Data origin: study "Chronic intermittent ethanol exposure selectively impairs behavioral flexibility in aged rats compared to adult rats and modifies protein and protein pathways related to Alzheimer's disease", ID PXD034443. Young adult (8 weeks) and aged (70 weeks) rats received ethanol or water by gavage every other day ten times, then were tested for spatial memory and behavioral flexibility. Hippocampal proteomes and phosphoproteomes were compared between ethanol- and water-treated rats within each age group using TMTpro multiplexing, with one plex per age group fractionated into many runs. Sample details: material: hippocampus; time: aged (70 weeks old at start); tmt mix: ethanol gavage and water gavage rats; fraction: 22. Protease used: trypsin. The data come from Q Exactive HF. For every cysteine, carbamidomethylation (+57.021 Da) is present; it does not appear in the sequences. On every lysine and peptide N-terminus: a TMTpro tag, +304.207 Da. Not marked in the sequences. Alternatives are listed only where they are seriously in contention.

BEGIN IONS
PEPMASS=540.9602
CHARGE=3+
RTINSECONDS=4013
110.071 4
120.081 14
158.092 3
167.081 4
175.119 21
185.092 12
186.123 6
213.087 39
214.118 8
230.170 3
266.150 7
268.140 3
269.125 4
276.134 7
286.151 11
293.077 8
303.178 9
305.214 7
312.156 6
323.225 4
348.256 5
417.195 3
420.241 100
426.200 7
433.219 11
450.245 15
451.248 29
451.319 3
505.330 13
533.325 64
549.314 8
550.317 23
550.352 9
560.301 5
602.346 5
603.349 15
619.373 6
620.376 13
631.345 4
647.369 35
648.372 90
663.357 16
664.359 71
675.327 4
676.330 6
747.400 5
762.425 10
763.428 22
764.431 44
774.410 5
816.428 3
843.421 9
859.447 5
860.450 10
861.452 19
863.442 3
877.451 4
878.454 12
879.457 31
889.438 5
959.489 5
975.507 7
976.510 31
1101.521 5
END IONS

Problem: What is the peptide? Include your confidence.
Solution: DLNPDVNVFQR
ID confidence: very high

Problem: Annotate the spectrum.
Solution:
mz,ion
420.24,b1
533.33,b2
647.37,b3
175.12,y1
663.36,y5
450.25,y3
120.08,imm F
505.33,a2
286.15,y2-17
433.22,y3-17
762.43,y6
303.18,y2
549.31,y4
426.20,NPDV internal
305.21,whole tag
619.37,a3
312.16,PDV internal
859.45,b5
877.45,y7
158.09,y1-17

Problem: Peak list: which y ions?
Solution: y1, y2, y3, y4, y5, y6 and y7.